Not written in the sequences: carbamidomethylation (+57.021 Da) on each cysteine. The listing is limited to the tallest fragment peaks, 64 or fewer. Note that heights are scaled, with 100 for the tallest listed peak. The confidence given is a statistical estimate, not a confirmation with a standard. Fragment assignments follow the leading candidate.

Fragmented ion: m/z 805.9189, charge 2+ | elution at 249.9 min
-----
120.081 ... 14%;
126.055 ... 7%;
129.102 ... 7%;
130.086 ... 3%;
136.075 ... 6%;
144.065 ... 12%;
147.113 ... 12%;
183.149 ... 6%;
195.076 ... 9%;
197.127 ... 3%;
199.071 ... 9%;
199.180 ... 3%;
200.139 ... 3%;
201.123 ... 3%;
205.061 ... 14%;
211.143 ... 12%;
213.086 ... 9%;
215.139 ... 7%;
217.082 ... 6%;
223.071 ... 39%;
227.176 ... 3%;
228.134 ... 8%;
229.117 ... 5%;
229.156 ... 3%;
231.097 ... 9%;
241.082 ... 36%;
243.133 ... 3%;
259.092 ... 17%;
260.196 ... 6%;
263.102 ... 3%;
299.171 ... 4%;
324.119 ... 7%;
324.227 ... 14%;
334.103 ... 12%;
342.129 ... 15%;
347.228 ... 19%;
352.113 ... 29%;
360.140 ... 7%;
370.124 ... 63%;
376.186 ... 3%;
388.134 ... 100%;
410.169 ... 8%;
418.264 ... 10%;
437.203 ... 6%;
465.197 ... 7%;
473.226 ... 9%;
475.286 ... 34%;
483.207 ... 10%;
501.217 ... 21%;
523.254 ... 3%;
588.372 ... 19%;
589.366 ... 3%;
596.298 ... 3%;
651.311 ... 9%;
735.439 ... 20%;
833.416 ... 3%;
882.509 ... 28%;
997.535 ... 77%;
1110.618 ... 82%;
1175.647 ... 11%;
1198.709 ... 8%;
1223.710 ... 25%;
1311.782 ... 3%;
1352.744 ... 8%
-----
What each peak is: 147.113 (y1 +K) | 260.196 (y2 +L) | 347.228 (y3 +S) | 418.264 (y4 +A) | 475.286 (y5 +G) | 588.372 (y6 +L) | 735.439 (y7 +F) | 882.509 (y8 +F) | 997.535 (y9 +D) | 1110.618 (y10 +I) | 1223.710 (y11 +I) | 1352.744 (y12 +E) | 259.092 (b2 +[+42.0106]-ES) | 388.134 (b3 +E) | 501.217 (b4 +I) | 129.102 (y1-H2O) | 130.086 (y1-NH3) | 241.082 (b2-H2O) | 370.124 (b3-H2O) | 483.207 (b4-H2O) | 596.298 (b5-H2O) | 144.065 (a1) | 231.097 (a2) | 360.140 (a3) | 473.226 (a4) | 199.071 (internal SE-H2O) | 199.180 (internal II-CO) | 201.123 (internal SL) | 215.139 (internal EI-CO) | 217.082 (internal SE) | 227.176 (internal II) | 229.117 (internal ID) | 243.133 (internal EI) | 263.102 (internal DF) | 376.186 (internal IDF) | 410.169 (internal DFF) | 523.254 (internal IDFF) | 120.081 (immonium F)
Interpretation: [+42.0106]-ESEIIDFFLGASLK
Match probability: 99%
Not ruled out: -
Modifications: acetylation on the N-terminus
Formula: C75H115N15O24
Calculated monoisotopic mass: 1609.8239 Da
Precursor error: -0.4 ppm
Bond coverage: 12 of 13
Protein match: Small ribosomal subunit protein uS5 (RPS2, P15880)
Location: 90-103
Species: Homo sapiens

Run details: Sample from Homo sapiens. Experimental condition: strain: OVISE; material: cultured cells; genotype: ARID1A mutant with tet-inducible wild-type ARID1A; treatment: vehicle (DMSO); time: 96 h; medium: RPMI 1640 with 10% fetal calf serum. Proteins were cut into peptides with trypsin. Fragmentation method: HCD.